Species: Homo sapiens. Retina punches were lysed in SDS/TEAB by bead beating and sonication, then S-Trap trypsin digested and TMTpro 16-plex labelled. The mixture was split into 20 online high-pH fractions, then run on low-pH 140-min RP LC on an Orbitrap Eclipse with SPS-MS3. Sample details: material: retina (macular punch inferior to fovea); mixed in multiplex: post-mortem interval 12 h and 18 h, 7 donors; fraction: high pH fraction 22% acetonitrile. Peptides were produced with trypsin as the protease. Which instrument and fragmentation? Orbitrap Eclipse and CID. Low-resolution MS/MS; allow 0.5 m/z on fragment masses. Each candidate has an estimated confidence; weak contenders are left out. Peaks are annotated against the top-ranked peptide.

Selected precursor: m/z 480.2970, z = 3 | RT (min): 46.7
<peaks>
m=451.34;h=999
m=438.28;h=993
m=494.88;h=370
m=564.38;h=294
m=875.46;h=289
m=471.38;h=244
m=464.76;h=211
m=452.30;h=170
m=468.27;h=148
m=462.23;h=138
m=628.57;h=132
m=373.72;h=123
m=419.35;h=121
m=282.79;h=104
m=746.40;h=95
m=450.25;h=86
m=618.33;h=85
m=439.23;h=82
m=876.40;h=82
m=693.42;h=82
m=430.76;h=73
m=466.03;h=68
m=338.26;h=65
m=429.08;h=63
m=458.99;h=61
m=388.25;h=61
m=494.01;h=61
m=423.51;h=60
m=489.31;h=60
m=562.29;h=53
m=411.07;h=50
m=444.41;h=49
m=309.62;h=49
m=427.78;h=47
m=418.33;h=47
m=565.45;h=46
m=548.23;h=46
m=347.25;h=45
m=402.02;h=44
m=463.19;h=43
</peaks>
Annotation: 451.34 -> y1 +K(tmtpro); 564.38 -> y2 +L; 282.79 -> y2^2; 693.42 -> y3 +E; 347.25 -> y3^2; 418.33 -> b1 +(tmtpro)-I; 489.31 -> b2 +A; 618.33 -> b3 +E; 746.40 -> b4 +Q; 373.72 -> b4^2; 875.46 -> b5 +E; 438.28 -> b5^2; 494.88 -> b6^2 +L; 471.38 -> b2-H2O; 452.30 -> y1+i; 565.45 -> y2+i; 876.40 -> b5+i
Possible identities:
1. (tmtpro)-IAEQELK(tmtpro) 85%
Monoisotopic mass: 1437.8688 Da
Precursor neutral mass: 1437.869 Da